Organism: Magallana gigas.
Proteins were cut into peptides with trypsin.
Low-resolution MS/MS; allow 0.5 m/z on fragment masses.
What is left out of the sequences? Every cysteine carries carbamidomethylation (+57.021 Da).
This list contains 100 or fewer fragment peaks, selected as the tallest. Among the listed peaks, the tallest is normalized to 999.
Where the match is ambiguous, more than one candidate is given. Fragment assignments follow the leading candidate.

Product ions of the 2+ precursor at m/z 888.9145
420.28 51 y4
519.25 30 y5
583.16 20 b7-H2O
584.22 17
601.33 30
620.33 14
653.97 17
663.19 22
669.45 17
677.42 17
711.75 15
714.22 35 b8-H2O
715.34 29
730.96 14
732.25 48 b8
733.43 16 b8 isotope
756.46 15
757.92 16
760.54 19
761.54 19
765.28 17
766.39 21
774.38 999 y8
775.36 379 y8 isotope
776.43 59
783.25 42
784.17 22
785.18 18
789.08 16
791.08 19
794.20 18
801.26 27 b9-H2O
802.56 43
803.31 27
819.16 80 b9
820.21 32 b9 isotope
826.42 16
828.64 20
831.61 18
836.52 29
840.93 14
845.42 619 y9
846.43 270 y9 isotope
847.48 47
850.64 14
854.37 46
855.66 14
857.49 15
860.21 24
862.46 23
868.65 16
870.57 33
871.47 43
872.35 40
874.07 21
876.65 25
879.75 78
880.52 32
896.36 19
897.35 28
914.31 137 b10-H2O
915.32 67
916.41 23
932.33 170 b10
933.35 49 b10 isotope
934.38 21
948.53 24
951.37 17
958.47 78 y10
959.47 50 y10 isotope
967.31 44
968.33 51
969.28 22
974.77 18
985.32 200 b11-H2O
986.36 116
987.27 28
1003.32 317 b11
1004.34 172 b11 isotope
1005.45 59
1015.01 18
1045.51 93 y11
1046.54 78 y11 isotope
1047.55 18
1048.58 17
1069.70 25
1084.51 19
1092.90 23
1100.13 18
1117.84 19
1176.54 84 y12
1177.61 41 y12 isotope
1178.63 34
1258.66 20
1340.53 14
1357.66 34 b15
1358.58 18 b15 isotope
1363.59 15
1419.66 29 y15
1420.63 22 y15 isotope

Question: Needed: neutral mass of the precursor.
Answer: 1775.814 Da, from (m/z − 1.00728) × 2.

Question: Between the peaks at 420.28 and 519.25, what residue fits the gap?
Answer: Taking the difference yields 98.97, in agreement with valine (V), residue mass 99.07.

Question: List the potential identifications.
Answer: DGGQGGEMSIAPGTVSSAR
How sure: 99%